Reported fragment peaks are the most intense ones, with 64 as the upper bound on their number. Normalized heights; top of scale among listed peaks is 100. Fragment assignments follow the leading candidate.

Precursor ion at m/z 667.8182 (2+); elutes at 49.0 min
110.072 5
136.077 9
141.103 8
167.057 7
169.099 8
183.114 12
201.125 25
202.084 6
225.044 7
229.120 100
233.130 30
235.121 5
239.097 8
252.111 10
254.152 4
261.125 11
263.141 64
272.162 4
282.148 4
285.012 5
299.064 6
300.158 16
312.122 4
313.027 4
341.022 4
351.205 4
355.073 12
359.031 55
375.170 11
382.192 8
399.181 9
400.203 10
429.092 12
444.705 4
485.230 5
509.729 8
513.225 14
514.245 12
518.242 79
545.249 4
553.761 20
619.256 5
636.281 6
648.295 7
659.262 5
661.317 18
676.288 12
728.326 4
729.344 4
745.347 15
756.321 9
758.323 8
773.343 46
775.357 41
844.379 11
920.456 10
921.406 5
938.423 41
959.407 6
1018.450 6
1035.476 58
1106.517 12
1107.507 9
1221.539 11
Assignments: y2 = 263.141; y3 = 400.203; y4 = 514.245; y5 = 661.317; y6 = 775.357; y7 = 938.423; y8 = 1035.476; y8++ = 518.242; y9 = 1106.517; y9++ = 553.761; y10 = 1221.539; b2 = 229.120; b3 = 300.158; y3-H2O = 382.192; y8-NH3 = 1018.450; y8-NH3++ = 509.729; y9-NH3++ = 545.249; b3-H2O = 282.148; a2 = 201.125; a3 = 272.162; int. AP-CO = 141.103; int. AP = 169.099; int. PY-CO = 233.130; int. HP = 235.121; int. NH = 252.111; int. PY = 261.125; int. PYN = 375.170; int. FNH = 399.181; int. NFNH = 513.225; int. PYNFN = 636.281; int. PYNFNH = 773.343; imm H = 110.072; imm Y = 136.077
Best hit: LDAPYNFNHPF
How sure: 99%
Other possibilities: -
Calculated monoisotopic mass: 1333.6091 Da
Mass error: +9.5 ppm
Intensity explained: 73%
Backbone bonds with an ion: 9 of 10
From protein: Hepatocyte nuclear factor 3-gamma (FOXA3, P55318)
Location: 294-304
Protein's organism: Homo sapiens

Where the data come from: The sample originates from Homo sapiens. For these spectra the fragmentation method was HCD.